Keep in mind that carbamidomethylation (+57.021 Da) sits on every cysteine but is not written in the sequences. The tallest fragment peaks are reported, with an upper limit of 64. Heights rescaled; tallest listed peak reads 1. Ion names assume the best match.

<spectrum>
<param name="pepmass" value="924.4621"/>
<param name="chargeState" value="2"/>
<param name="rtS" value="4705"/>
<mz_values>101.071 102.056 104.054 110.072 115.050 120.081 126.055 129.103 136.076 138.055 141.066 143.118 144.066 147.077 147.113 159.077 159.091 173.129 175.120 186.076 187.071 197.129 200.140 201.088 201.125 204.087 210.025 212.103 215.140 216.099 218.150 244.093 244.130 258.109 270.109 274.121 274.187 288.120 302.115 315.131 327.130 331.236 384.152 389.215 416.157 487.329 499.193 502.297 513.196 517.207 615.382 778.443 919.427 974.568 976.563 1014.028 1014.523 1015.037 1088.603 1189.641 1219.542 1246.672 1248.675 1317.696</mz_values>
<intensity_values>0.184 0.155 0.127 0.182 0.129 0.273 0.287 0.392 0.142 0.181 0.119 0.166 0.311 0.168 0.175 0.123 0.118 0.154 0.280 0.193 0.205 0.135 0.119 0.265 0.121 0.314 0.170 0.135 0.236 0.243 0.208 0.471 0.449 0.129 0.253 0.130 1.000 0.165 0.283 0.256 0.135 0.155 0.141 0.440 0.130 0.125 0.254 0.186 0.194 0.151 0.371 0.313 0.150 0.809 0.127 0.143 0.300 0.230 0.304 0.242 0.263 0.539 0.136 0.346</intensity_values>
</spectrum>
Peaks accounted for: 175.120 [y1 +R], 274.187 [y2 +V], 389.215 [y3 +D], 502.297 [y4 +I], 615.382 [y5 +L], 778.443 [y6 +Y], 974.568 [y8 +PV], 1088.603 [y9 +N], 1189.641 [y10 +T], 1246.672 [y11 +G], 1317.696 [y12 +A], 115.050 [b2 +GG], 244.093 [b3 +E], 315.131 [b4 +A], 384.152 [b5-H2O], 513.196 [b6-H2O], 216.099 [a3], 141.066 [AS-H2O internal], 159.077 [AS internal], 187.071 [GE internal], 197.129 [PV internal], 201.088 [EA internal], 212.103 [NP internal], 258.109 [GEA internal], 270.109 [EAS-H2O internal], 288.120 [EAS internal], 102.056 [imm(E)], 136.076 [imm(Y)]
Leading candidate: GGEASEAGTNPVYLIDVR
Probability: 99%
Precursor error: +1.9 ppm; Intensity explained: 53%; Backbone bonds with an ion: 14 of 17; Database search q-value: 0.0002; Precursor neutral mass: 1846.910 Da

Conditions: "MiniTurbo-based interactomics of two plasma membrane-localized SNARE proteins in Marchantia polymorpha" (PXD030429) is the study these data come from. The sample under study is from Marchantia polymorpha. The protease here was trypsin. Which instrument and fragmentation? Q Exactive and HCD.